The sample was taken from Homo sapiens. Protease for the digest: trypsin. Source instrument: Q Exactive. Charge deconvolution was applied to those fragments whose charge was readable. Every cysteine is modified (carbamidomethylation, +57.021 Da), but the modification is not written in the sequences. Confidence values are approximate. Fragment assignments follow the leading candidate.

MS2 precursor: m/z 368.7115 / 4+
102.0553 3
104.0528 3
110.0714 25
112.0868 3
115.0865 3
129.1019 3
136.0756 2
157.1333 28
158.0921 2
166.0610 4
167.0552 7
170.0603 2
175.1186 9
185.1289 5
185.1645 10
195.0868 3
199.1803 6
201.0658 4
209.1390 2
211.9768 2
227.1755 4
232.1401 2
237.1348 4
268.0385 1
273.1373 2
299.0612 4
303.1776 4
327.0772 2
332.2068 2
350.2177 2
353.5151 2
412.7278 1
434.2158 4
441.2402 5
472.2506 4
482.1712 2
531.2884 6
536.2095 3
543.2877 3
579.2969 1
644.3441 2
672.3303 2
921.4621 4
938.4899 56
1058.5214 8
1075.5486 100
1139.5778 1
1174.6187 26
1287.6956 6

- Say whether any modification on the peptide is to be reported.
  No, none to report.

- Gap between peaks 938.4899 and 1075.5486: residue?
  The match is histidine (H): gap 137.0587, residue mass 137.0589.

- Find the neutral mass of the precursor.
  That works out to 1470.817 Da: (m/z − 1.00728) × 4.

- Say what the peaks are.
  110.0714 is imm H, 112.0868 is imm R-17, 157.1333 is a2, 158.0921 is y1-17, 175.1186 is y1, 185.1289 is b2, 195.0868 is internal HG, 199.1803 is internal LL-28, 209.1390 is internal VH-28, 227.1755 is internal LL, 237.1348 is internal VH, 350.2177 is internal LVH, 412.7278 is y7(2+), 441.2402 is y8(2+), 531.2884 is y5, 579.2969 is y11-17(2+), 921.4621 is y9-17, 938.4899 is y9, 1058.5214 is y10-17, 1075.5486 is y10, 1174.6187 is y11, 1287.6956 is y12

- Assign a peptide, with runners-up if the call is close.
  ALLVHGGHRPSTAR
Confidence: confident

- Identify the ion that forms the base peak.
  The identity of the m/z 1075.5486 peak is y10: the last 10 residues (HGGHRPSTAR), charge 1+.